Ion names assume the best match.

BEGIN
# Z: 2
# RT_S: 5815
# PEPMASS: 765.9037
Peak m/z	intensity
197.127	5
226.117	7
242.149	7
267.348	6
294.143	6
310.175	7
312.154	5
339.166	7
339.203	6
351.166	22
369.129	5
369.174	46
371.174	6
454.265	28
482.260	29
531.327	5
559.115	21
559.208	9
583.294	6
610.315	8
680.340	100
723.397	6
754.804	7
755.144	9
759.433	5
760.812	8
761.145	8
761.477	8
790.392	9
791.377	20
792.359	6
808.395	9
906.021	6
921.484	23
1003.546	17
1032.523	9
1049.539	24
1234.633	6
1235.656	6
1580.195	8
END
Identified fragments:
y(2) +YK 310.175
y(4) +C[Carbamidomethyl]L 583.294
y(5) +P 680.340
y(6) +Q 808.395
y(7) +L 921.484
y(8) +Q 1049.539
b(3) +[Gln->pyro-Glu]-QLS 312.154
b(4) +G 369.174
b(5) +L 482.260
b(6) +Q 610.315
b(7) +L 723.397
y(6)-NH3 791.377
y(8)-NH3 1032.523
b(3)-H2O 294.143
b(4)-H2O 351.166
a(2) 197.127
a(5) 454.265
internal QP 226.117
internal LQ 242.149
internal LQP 339.203
internal PC[Carbamidomethyl]L 371.174
Matches:
* [Gln->pyro-Glu]-QLSGLQLQPC[Carbamidomethyl]LYK, probability 0.99
Modified residues: cyclisation to pyroglutamate on the N-terminus and carbamidomethylation on C10
Chemical formula: C69H111N17O20S
Precursor mass error: +1.1 ppm
Bond coverage: 8 of 12

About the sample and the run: Species: Homo sapiens. The fragments were produced by HCD.